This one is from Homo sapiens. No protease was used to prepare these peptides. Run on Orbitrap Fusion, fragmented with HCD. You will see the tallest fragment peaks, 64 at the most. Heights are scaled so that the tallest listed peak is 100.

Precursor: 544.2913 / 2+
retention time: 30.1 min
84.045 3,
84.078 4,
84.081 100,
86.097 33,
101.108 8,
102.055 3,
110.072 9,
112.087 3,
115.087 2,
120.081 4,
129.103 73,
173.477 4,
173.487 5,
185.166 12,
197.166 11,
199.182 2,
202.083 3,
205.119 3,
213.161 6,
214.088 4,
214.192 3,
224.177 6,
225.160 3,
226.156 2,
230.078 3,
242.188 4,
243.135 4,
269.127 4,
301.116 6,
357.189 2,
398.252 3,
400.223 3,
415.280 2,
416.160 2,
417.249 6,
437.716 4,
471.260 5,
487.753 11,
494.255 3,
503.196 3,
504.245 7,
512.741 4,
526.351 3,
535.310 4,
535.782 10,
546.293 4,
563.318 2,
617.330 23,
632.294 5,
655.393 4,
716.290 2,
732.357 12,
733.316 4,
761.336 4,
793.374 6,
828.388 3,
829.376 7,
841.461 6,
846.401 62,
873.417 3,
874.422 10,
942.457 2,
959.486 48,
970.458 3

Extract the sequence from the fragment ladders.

Given a precursor m/z of 544.2913 and a charge of 2+, the neutral mass equals 1086.568 Da.

y ladder, read from the C-terminal end, beginning with water plus a proton (19.018):
y 417.249: +398.231 = a gap (residues unknown)
y 546.293: +129.044 = E
y 617.330: +71.037 = A
y 732.357: +115.027 = D
y 846.401: +114.044 = N
y 959.486: +113.085 = L/I
Going from the last y ion to the whole peptide (MH+): 128.09 = K

Stepping through the b ions from the N-terminus, beginning from a proton (1.007):
b2 242.188: +241.181 = tentatively K + L/I, order unknown
b4 471.260: +229.072 = tentatively D + N, order unknown

Partial sequence: KLNDAE[gap 398.231]. Any L could be I.

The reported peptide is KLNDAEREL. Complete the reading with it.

Gap 398.231 -> REL (398.228)
The peptide's calculated mass is 1086.567 Da.

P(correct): 99%
Marked peaks:
m/z 84.05: E-H2O immonium
m/z 84.08: K-NH3 immonium
m/z 86.10: L/I immonium
m/z 101.11: a1+
m/z 102.06: E immonium
m/z 112.09: R-NH3 immonium
m/z 202.08: int(ND-CO)
m/z 214.19: a2+
m/z 224.18: b2-H2O+
m/z 225.16: b2-NH3+
m/z 230.08: int(ND)
m/z 242.19: b2+
m/z 243.14: y2-H2O+
m/z 301.12: int(NDA)
m/z 357.19: int(AER)
m/z 400.22: y3-NH3+
m/z 417.25: y3+
m/z 471.26: b4+
m/z 535.78: parent-NH3++
m/z 546.29: y4+
m/z 617.33: y5+
m/z 732.36: y6+
m/z 828.39: y7-H2O+
m/z 829.38: y7-NH3+
m/z 846.40: y7+
m/z 942.46: y8-NH3+
m/z 959.49: y8+